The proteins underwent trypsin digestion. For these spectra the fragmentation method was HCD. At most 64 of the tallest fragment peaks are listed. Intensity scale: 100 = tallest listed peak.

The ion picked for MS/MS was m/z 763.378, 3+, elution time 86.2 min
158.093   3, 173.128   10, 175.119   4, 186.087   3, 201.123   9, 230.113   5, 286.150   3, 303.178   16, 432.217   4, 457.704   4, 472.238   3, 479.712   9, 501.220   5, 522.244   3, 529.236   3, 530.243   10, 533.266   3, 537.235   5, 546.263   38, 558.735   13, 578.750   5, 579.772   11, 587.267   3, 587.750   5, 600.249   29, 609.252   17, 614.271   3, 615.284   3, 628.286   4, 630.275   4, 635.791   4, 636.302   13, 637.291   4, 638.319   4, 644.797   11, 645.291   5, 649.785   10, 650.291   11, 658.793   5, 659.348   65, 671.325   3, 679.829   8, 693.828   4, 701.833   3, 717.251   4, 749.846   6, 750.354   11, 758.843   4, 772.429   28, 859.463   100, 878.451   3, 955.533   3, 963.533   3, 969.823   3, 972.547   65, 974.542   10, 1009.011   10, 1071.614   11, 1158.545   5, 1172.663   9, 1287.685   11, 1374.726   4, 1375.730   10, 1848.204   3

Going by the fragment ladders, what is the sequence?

Precursor at m/z 763.378 and 3+, hence neutral mass 2287.112 Da.

y ions read from the C-terminal end; the starting point is water plus a proton (19.018):
y1 175.119: +156.101 = R
y2 303.178: +128.059 = Q
y3 432.217: +129.039 = E
y4 546.263: +114.046 = N
y5 659.348: +113.085 = L/I
y6 772.429: +113.081 = L/I
y7 859.463: +87.034 = S
y8 972.547: +113.084 = L/I
y9 1071.614: +99.067 = V
y10 1172.663: +101.049 = T
y11 1287.685: +115.022 = D
y12 1374.726: +87.041 = S
How far from the last y ion to MH+? 913.39 = a gap (residues unknown)

Putting the steps together: [913.39]SDTVLSLLNEQR. This is not a full sequence. Read L as L or I.

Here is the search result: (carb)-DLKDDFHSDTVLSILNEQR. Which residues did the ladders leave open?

Gap 913.39 -> (carb)-DLKDDFH (913.393)
Calculated mass 2287.108 Da; observed 2287.112 Da.

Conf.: very high
Ion assignments: 158.093: y1-NH3; 173.128: int(TV-CO); 175.119: y1; 201.123: int(TV); 286.150: y2-NH3; 303.178: y2; 432.217: y3; 457.704: b7++; 472.238: int(LKDD); 501.220: b8++; 529.236: y4-NH3; 546.263: y4; 558.735: b9++; 600.249: b10-H2O++; 609.252: b10++; 630.275: b5; 649.785: b11-H2O++; 650.291: b11-H2O++ isotope; 658.793: b11++; 659.348: y5; 749.846: b13-H2O++; 758.843: b13++; 772.429: y6; 859.463: y7; 955.533: y8-NH3; 972.547: y8; 1009.011: y17++; 1071.614: y9; 1172.663: y10; 1287.685: y11; 1374.726: y12